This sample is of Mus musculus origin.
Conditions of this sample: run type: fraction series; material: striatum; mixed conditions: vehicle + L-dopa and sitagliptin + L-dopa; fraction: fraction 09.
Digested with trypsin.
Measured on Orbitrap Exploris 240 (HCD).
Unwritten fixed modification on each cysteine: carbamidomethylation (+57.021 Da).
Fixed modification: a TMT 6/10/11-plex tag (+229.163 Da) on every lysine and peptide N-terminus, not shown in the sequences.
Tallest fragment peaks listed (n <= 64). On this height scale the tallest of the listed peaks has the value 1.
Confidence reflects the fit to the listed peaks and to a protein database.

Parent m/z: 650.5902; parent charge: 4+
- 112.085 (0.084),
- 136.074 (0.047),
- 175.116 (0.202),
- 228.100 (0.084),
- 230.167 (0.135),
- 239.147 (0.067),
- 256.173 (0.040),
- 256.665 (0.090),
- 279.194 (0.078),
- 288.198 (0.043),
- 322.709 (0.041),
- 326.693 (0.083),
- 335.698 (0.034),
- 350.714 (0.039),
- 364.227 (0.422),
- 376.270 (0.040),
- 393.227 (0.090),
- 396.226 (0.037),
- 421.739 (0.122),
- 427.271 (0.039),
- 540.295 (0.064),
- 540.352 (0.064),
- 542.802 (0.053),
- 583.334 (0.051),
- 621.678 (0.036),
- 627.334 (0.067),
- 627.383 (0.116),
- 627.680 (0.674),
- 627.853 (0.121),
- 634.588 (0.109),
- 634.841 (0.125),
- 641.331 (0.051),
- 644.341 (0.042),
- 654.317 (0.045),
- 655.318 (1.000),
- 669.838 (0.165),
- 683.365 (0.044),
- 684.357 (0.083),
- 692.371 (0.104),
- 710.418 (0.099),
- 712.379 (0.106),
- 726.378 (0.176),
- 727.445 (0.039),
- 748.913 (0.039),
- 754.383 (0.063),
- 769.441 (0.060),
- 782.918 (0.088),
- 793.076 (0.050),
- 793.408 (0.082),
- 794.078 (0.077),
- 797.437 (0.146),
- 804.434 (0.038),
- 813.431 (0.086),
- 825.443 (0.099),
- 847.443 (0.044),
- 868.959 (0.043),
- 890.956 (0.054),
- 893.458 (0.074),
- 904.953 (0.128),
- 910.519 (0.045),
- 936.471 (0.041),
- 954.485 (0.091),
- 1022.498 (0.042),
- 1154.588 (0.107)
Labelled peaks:
m/z 175.116: y1 +R
m/z 288.198: y2 +L
m/z 279.194: y4 2+ +IR
m/z 322.709: y5 2+ +S
m/z 396.226: y6 2+ +M[Oxidation]
m/z 393.227: b1 +Y
m/z 540.295: b2 +F
m/z 655.318: b3 +D
m/z 754.383: b4 +V
m/z 641.331: b8 2+
m/z 669.838: b9 2+ +G
m/z 726.378: b10 2+ +L
m/z 782.918: b11 2+ +L
m/z 847.443: b12 2+ +E
m/z 904.953: b13 2+ +D
m/z 427.271: y3-NH3
m/z 540.352: y4-NH3
m/z 627.383: y5-NH3
m/z 727.445: y6-CH4SO
m/z 364.227: y6-CH4SO 2+
m/z 893.458: b5-NH3
m/z 1022.498: b6-NH3
m/z 634.588: prec-CH4SO 4+
m/z 256.173: int(VR)
m/z 112.085: immonium R-NH3
m/z 136.074: immonium Y
m/z 230.167: whole tag
m/z 634.841: prec-CH4SO 4+ isotope
Proposed sequence: YFDVRELEGLLEDM[Oxidation]SIRLR - 99%
Precursor error: -13.9 ppm | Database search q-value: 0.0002